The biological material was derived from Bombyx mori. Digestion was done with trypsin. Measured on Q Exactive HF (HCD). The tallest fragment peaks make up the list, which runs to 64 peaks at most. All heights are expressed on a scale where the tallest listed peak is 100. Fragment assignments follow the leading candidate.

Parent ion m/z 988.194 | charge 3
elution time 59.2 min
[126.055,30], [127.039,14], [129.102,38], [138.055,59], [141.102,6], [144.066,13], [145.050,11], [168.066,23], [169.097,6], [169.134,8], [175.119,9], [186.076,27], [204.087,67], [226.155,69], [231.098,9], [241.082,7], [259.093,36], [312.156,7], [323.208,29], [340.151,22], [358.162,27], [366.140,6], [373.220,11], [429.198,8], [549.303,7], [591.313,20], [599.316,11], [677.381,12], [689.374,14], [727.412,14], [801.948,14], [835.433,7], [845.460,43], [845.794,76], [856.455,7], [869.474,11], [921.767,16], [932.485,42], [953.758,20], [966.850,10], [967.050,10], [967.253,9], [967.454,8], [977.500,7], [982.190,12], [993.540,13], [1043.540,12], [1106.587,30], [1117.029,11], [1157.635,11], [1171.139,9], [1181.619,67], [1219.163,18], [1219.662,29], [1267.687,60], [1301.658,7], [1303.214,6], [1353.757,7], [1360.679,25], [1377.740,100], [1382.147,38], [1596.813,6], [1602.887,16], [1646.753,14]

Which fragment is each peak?
| m/z | ion |
|---|---|
| 175.119 | y1 +R |
| 373.220 | y3 +PT |
| 599.316 | y5 +PE |
| 727.412 | y6 +K |
| 856.455 | y7 +E |
| 1181.619 | y10 +PVE |
| 591.313 | y10^2 |
| 1377.740 | y12 +PV |
| 689.374 | y12^2 |
| 1602.887 | y14 +PK |
| 801.948 | y14^2 |
| 993.540 | y18^2 |
| 1106.587 | y20^2 +PE |
| 1219.163 | y22^2 +PK |
| 1267.687 | y23^2 +P |
| 1303.214 | y24^2 +A |
| 259.093 | b2 +EE |
| 358.162 | b3 +V |
| 429.198 | b4 +A |
| 977.500 | b9 |
| 1360.679 | b13 |
| 241.082 | b2-18 |
| 340.151 | b3-18 |
| 231.098 | a2 |
| 982.190 | parent-18^3 |
| 141.102 | AP-28 internal |
| 169.097 | AP internal |
| 226.155 | PK internal |
| 323.208 | PPK internal |
| 549.303 | PPKPE internal |
| 1219.662 | y22^2 isotope |

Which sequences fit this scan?
EEVAPPKPEPASQPKPVPVEEKPEPTR
Posterior probability: 99%

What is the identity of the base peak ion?
m/z 1377.740 = y12; the last 12 residues (PVPVEEKPEPTR), charge 1+.

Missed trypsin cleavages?
Zero.

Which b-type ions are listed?
b2, b3, b4, b9 and b13.